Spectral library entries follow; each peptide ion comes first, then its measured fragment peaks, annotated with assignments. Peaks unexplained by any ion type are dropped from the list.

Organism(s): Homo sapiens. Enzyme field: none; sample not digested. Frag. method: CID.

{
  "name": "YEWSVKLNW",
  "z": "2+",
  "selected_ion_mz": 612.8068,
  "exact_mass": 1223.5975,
  "peaks": [[205.097, 9, "y1"], [265.118, 21, "a2"], [293.113, 38, "b2"], [319.139, 5, "y2"], [458.240, 4, "y7-NH3^2"], [466.753, 8, "y7^2"], [479.192, 17, "b3"], [510.761, 6, "b8^2"], [543.292, 4, "y4-NH3"], [560.320, 29, "y4"], [566.224, 7, "b4"], [647.284, 11, "b5-H2O"], [659.390, 15, "y5"], [665.295, 7, "b5"], [746.421, 37, "y6"], [906.473, 11, "b7"], [914.493, 4, "y7-H2O"], [915.476, 5, "y7-NH3"], [932.500, 100, "y7"], [1020.516, 49, "b8"]]
}
Reliability: near certain, 99%

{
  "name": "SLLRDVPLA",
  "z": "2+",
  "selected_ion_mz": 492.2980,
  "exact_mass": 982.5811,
  "peaks": [[173.129, 6, "a2"], [183.149, 6, "PL-CO internal"], [201.124, 6, "b2"], [211.144, 11, "PL internal"], [300.192, 55, "y3"], [382.227, 5, "b7-H2O^2"], [391.232, 36, "b7^2"], [438.769, 8, "b8-H2O^2"], [447.774, 62, "b8^2"], [670.389, 3, "y6"], [684.405, 100, "b6"], [781.457, 3, "b7"], [783.473, 9, "y7"], [894.540, 4, "b8"]]
}
Reliability: near certain, 99%